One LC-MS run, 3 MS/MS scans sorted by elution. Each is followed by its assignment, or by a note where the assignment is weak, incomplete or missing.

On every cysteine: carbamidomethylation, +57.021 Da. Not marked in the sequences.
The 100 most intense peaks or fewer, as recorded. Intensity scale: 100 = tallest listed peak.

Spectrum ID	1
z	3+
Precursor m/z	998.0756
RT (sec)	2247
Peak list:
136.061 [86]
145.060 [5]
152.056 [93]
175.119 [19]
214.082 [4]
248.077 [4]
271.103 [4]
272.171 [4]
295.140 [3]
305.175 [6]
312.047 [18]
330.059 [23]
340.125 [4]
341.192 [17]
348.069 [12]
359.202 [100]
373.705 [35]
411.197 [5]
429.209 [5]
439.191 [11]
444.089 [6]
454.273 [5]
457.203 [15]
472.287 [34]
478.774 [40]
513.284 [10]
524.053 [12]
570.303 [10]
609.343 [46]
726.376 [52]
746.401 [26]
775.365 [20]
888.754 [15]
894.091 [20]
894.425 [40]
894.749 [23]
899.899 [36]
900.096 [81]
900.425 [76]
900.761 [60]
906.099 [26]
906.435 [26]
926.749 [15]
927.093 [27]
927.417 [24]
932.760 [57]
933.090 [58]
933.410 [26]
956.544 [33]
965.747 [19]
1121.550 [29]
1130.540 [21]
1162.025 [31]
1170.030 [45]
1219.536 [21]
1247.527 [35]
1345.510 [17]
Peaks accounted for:
- 145.060: b(2)
- 175.119: y(1)
- 214.082: b(3)-H3PO4
- 271.103: b(4)-H3PO4
- 305.175: y(5)(2+)
- 341.192: y(3)-H2O
- 359.202: y(3)
- 373.705: y(6)(2+)
- 454.273: y(4)-H2O
- 457.203: b(6)-H3PO4
- 472.287: y(4)
- 478.774: y(8)(2+)
- 513.284: y(9)-H3PO4(2+)
- 570.303: y(10)-H3PO4(2+)
- 609.343: y(5)
- 726.376: y(13)-H3PO4(2+)
- 746.401: y(6)
- 775.365: y(13)(2+)
- 956.544: y(8)
- 1219.536: y(21)(2+)
- 1345.510: b(14)-H3PO4
Peptide: SGS[Phospho]GSVGNGSSRYS[Phospho]PSQNS[Phospho]PIHHIPSR [20%]; or SGSGS[Phospho]VGNGSSRYS[Phospho]PSQNS[Phospho]PIHHIPSR [20%]; or S[Phospho]GSGSVGNGSSRYS[Phospho]PSQNS[Phospho]PIHHIPSR [5%]; or SGSGSVGNGS[Phospho]SRYS[Phospho]PSQNS[Phospho]PIHHIPSR [5%]; or none of these [50%]

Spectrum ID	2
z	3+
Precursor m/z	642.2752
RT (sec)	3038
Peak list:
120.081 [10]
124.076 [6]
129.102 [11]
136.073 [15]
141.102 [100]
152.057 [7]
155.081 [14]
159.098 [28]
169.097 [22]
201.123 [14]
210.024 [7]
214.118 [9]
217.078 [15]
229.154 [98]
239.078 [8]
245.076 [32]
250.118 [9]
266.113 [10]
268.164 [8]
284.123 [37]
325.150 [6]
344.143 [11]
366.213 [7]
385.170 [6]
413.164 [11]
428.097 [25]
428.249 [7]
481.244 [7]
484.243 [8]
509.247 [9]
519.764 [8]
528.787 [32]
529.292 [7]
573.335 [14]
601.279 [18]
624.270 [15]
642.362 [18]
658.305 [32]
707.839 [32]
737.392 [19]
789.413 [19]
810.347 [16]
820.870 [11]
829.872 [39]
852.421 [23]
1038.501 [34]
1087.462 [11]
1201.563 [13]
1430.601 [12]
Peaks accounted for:
- 136.073: Imm-Y
- 169.097: b(2)-H3PO4
- 214.118: internal VN
- 229.154: y(2)
- 239.078: a(2)
- 245.076: internal DE
- 284.123: b(3)-H3PO4
- 344.143: internal VDE
- 366.213: y(3)
- 413.164: b(4)-H3PO4
- 481.244: y(4)
- 509.247: internal KQDH
- 601.279: y(9)(2+)
- 658.305: y(10)(2+)
- 707.839: y(11)(2+)
- 737.392: y(6)
- 820.870: y(13)-H2O(2+)
- 829.872: y(13)(2+)
- 852.421: y(7)
- 1038.501: y(8)
- 1201.563: y(9)
Peptide: S[Phospho]VDEVNYWDKQDHPI [99%]
Order not fixed by the main ion series: S1-V2, D3-E4, K10-Q11, P14-I15

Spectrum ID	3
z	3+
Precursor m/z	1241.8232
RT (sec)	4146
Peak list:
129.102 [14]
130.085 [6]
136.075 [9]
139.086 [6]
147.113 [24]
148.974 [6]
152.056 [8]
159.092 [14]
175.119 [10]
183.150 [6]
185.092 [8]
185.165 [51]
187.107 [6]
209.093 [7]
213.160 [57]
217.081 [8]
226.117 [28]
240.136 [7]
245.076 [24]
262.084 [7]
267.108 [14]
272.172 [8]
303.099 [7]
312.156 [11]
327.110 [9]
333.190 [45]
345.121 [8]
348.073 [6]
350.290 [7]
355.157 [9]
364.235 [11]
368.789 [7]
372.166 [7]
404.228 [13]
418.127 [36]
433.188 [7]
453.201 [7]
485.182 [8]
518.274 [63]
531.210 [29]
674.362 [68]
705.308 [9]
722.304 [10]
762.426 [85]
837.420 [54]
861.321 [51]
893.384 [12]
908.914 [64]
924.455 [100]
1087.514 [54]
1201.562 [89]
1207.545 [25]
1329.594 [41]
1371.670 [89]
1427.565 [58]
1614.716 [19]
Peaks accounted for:
- 129.102: y(1)-H2O
- 130.085: y(1)-NH3
- 136.075: Imm-Y
- 147.113: y(1)
- 159.092: Imm-W
- 185.092: internal PS
- 185.165: a(2)
- 213.160: b(2)
- 217.081: internal ES
- 226.117: internal QP
- 262.084: internal CT
- 327.110: internal PSC-H2O
- 333.190: y(2)
- 345.121: internal PSC
- 372.166: internal NAW
- 404.228: y(3)
- 518.274: y(4)
- 674.362: y(6)
- 837.420: y(7)
- 908.914: y(16)(2+)
- 924.455: y(8)
- 1087.514: y(9)
- 1201.562: y(10)
- 1371.670: y(12)
- 1427.565: b(12)-H3PO4
- 1614.716: y(14)-H2O
Peptide: LVLS[Phospho]ESCSRDS[Phospho]MSS[Phospho]QPSCTGLNYSYGVNAWK [15%]; or LVLS[Phospho]ESCSRDS[Phospho]MS[Phospho]SQPSCTGLNYSYGVNAWK [15%]; or LVLS[Phospho]ESCS[Phospho]RDSMS[Phospho]SQPSCTGLNYSYGVNAWK [10%]; or LVLS[Phospho]ESCS[Phospho]RDSMSS[Phospho]QPSCTGLNYSYGVNAWK [10%]; or none of these [50%]

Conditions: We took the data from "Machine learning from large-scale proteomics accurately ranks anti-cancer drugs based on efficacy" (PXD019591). Material from Homo sapiens was analysed. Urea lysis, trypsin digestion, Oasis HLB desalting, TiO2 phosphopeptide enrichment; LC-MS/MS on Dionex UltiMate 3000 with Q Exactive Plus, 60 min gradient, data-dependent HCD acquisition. Recorded for this sample: material: cancer cell line. Enzyme used for proteolysis: trypsin. Analysis was carried out on Q Exactive Plus.